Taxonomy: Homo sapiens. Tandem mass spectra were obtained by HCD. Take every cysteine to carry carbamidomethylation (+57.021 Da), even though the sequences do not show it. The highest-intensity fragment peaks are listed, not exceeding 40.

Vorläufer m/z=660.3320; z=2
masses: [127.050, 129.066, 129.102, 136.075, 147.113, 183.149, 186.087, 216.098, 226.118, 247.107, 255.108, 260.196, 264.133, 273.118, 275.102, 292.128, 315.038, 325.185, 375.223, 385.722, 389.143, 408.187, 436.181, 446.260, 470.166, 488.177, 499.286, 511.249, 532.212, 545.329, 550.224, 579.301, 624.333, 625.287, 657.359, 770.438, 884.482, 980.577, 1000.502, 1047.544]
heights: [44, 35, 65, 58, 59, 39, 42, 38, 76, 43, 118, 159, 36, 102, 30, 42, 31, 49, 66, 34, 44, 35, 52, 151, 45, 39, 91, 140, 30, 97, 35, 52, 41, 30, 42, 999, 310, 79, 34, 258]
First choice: GSQYNPQVADLK
How sure: 99%
PTMs: none
Molecular formula: C57H90N16O20
Precursor mass error: -1.7 ppm
Explained intensity: 83%
Cleavages seen: 8 of 11
Source protein: Peroxisome proliferator-activated receptor delta (PPARD, Q03181)
Organism: Homo sapiens
Precursor neutral mass: 1318.649 Da
Fragment matches:
mz,ion
147.113,y1
260.196,y2
375.223,y3
446.260,y4
545.329,y5
770.438,y7
385.722,y7^2
884.482,y8
1047.544,y9
273.118,b3
436.181,b4
550.224,b5
129.102,y1-H2O
579.301,y10-H2O^2
127.050,b2-H2O
255.108,b3-H2O
532.212,b5-H2O
408.187,a4
216.098,internal SQ
226.118,internal PQ
264.133,internal QY-CO
292.128,internal QY
325.185,internal PQV
511.249,internal PQVAD
624.333,internal PQVADL
136.075,Y immonium